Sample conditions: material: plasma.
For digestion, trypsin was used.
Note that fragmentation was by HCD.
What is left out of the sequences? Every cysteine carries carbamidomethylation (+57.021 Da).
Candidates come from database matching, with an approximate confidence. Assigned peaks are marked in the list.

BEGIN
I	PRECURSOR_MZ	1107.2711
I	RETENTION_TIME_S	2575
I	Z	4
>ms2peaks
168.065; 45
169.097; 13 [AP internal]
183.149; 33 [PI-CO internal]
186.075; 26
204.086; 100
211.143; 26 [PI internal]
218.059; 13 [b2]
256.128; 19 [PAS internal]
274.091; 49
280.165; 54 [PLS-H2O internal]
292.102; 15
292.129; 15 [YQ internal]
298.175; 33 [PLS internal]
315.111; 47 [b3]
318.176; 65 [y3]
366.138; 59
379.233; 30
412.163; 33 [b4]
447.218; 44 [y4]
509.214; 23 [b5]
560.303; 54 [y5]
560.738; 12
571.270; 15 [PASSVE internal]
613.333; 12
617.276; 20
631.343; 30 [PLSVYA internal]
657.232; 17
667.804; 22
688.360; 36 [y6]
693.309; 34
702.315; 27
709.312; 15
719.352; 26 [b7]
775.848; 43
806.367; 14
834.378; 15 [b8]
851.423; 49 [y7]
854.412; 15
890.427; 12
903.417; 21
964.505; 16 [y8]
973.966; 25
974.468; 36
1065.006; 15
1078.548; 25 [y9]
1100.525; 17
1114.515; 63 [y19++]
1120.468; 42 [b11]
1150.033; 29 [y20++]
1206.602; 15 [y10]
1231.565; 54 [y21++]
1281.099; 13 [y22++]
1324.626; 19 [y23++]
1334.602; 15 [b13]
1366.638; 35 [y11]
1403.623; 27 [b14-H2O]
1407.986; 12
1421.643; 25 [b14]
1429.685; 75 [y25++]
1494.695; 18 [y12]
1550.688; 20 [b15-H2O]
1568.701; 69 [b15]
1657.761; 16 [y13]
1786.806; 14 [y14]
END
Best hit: CGPPPPIDNGDITSFPLSVYAPASSVEYQCQNLYQLEGNK
How sure: 0.99
Chemical formula: C195H293N49O65S2 | Theoretical neutral mass: 4425.0570 Da | Error: -0.4 ppm | Intensity explained: 64% | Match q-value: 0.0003 | Order not shown by the fragments: C1-G2, P6-I7, N9-D11, I12-T13, P16-L17, P22-V26, G38-K40